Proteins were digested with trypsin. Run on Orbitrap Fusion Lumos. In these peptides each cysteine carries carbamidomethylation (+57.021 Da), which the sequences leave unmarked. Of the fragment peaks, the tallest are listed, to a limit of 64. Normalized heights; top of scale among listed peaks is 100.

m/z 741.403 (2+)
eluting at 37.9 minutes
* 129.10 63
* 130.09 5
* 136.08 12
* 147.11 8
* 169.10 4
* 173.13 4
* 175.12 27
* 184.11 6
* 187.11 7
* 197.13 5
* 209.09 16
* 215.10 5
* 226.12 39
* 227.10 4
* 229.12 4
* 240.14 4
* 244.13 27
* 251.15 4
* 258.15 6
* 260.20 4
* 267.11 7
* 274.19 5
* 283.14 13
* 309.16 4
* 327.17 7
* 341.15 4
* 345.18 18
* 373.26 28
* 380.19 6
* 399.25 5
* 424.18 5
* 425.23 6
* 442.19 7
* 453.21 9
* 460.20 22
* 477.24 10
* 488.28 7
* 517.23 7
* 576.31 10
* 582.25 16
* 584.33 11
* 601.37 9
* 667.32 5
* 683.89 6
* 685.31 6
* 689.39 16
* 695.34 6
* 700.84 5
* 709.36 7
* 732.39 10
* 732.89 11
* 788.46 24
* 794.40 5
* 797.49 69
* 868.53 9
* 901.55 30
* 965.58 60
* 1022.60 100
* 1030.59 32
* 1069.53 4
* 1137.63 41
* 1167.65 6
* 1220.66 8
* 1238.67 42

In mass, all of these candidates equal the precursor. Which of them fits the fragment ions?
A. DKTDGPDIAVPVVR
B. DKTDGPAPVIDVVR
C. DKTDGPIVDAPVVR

B

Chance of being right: 99%
Identified fragments:
175.12	y1 +R
274.19	y2 +V
373.26	y3 +V
488.28	y4 +D
601.37	y5 +I
797.49	y7 +PV
399.25	y7++
868.53	y8 +A
965.58	y9 +P
1022.60	y10 +G
1137.63	y11 +D
1238.67	y12 +T
683.89	y13++ +K
244.13	b2 +DK
345.18	b3 +T
460.20	b4 +D
517.23	b5 +G
685.31	b7 +PA
1220.66	y12-H2O
226.12	b2-H2O
227.10	b2-NH3
327.17	b3-H2O
442.19	b4-H2O
732.39	parent-H2O++
732.89	parent-NH3++
169.10	int. PA
187.11	int. DV-CO
197.13	int. PV
215.10	int. DV
229.12	int. ID
341.15	int. DGPA